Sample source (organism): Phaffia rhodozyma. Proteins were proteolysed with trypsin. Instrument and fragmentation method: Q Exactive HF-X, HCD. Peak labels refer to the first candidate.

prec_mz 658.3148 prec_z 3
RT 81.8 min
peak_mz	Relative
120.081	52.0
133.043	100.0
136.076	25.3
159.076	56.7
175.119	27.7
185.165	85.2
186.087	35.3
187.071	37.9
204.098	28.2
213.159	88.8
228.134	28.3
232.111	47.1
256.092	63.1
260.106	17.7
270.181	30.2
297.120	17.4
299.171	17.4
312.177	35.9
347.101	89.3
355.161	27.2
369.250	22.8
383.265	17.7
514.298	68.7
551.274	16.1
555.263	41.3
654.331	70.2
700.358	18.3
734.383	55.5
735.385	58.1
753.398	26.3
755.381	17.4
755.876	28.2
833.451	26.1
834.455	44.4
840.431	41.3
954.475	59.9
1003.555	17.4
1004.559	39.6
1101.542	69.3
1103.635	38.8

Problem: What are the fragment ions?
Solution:
imm F	120.08
imm C(cam)	133.04
a2	159.08
y1	175.12
internal AN	186.09
b2	187.07
internal VQ	228.13
internal C[Carbamidomethyl]V-CO	232.11
internal C[Carbamidomethyl]V	260.11
internal VQA	299.17
y2	312.18
b3	347.10
y9 2+	551.27
y4	555.26
y5	654.33
y12 2+	700.36
y6-H2O	735.39
y6	753.40
y13-H2O 2+	755.38
y13-NH3 2+	755.88
y7	840.43
y8	954.48
y9	1101.54

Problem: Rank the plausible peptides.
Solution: DAC[Carbamidomethyl]VQANIFNSVVNEHR (0.99)
Further peaks fit a co-eluting peptide: LVVGLVGYPNVGK, 2+, precursor 657.89. Ions: b2 213.16, b4 369.25, y5 514.30, y7 734.38, y8 833.45, y10 1003.56